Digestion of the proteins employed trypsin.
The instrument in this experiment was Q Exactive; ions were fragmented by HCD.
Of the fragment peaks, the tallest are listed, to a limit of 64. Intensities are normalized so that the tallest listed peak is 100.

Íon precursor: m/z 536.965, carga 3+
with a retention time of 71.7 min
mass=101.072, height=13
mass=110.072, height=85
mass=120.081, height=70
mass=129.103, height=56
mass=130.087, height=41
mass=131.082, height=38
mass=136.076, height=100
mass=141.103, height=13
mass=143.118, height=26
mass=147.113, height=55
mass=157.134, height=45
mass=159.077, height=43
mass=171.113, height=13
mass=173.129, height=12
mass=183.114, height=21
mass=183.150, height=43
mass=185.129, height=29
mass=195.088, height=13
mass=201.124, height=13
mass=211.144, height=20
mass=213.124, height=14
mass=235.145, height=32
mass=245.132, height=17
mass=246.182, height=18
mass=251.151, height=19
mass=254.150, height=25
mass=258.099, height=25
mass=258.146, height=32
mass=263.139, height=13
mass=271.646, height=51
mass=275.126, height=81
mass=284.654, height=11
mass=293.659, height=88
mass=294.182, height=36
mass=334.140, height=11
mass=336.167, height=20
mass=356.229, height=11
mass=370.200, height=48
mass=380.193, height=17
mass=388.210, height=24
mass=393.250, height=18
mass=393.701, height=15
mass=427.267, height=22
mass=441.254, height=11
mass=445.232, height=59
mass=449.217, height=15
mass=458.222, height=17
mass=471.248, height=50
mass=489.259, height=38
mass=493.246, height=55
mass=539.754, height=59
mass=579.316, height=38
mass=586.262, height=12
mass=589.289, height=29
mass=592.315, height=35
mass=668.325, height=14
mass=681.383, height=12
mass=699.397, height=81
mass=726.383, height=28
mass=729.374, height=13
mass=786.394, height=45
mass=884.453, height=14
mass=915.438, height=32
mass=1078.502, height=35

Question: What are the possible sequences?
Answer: LAK[GG]IGQGTFGEVFK, probability 99%

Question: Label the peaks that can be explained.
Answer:
101.072  imm Q
120.081  imm F
129.103  y(1)-H2O
130.087  y(1)-NH3
147.113  y(1)
157.134  a(2)
185.129  b(2)
294.182  y(2)
393.250  y(3)
427.267  b(3)
579.316  y(5)
726.383  y(6)
884.453  y(8)
Another precursor seems to contribute: HHITPLLSAVYEGHVSC[Carbamidomethyl]VK (4+), giving y(2) 246.182, b(2) 275.126, b(3) 388.210, b(4) 489.259, y(4) 493.246, y(5) 592.315, b(6) 699.397, y(6) 729.374, y(7) 786.394, y(8) 915.438, y(9) 1078.502